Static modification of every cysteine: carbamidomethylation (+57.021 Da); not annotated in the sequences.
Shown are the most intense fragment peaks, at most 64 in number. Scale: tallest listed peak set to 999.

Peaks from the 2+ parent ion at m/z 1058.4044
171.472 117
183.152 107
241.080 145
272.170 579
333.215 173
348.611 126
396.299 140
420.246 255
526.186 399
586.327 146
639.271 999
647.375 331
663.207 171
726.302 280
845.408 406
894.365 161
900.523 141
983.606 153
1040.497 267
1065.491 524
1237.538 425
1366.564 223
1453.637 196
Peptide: EEECDSEGDGYGSDSNIPR
Match probability: 0.90
PTMs: only the fixed ones; Calculated monoisotopic mass: 2114.7971 Da; Precursor mass error: -1.3 ppm; Share of listed intensity explained: 34%; Measured neutral mass: 2114.794 Da; Order not shown by the fragments: E1-E7, G8-D9, G10-Y11, G12-D14, S15-I17, P18-R19
Fragment ions:
241.080	b2-H2O
272.170	y2
586.327	y5
845.408	y8
1065.491	y10
1237.538	y12

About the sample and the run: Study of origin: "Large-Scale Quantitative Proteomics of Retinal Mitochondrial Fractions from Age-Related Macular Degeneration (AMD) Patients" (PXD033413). Taxonomy: Homo sapiens. Experimental condition: material: retinal pigment epithelium, organelle-enriched fraction; clinical group: no AMD (Minnesota Grading System stage 1). The peptides come from proteins digested with trypsin. Analysis was carried out on Orbitrap Fusion Lumos.